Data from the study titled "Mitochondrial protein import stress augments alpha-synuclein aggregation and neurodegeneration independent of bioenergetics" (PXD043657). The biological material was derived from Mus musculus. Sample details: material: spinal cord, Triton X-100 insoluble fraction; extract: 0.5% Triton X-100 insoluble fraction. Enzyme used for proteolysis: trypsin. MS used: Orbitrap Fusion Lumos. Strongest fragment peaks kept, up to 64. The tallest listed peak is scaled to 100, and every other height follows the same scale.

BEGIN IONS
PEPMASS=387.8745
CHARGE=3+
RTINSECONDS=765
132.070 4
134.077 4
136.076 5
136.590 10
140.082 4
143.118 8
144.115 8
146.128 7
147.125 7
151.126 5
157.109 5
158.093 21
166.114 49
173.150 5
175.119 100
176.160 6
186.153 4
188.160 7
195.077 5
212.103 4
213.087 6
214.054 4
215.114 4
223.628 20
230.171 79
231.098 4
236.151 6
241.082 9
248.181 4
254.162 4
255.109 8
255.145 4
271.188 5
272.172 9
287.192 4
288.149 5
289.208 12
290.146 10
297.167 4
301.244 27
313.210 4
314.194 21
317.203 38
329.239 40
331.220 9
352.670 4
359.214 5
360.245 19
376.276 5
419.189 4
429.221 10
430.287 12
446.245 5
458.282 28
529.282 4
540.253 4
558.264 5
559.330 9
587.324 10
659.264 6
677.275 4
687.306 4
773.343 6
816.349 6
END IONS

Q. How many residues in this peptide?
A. Length: 7 residues.

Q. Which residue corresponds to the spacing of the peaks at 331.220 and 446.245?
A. A difference of 115.025 is observed; it matches aspartate (D), residue mass 115.027.

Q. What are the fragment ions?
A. y1 175.119 | tag ion 230.171 | y2²⁺ 166.114 | b1 329.239 | b2 458.282 | a1 301.244 | y1-NH3 158.093 | y2-NH3 314.194 | y3²⁺ 223.628 | a2 430.287 | y3-NH3 429.221 | b3 587.324 | y2 331.220 | a3 559.330 | y6-NH3 816.349 | y4-NH3 558.264 | y1-H2O 157.109 | y4²⁺ 288.149 | y3 446.245 | y3-NH3²⁺ 215.114 | y5²⁺ 352.670 | y5-NH3 687.306 | y2-H2O 313.210

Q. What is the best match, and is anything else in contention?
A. [TMT6plex]-VEEEDRR
Match probability: 0.99

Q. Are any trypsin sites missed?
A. 1 left uncut: after R6.

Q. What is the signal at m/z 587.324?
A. The peak at m/z 587.324 belongs to b3, i.e. the first 3 residues (VEE), charge 1+.

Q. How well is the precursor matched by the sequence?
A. Error +2.4 ppm vs. calculated m/z 387.8736.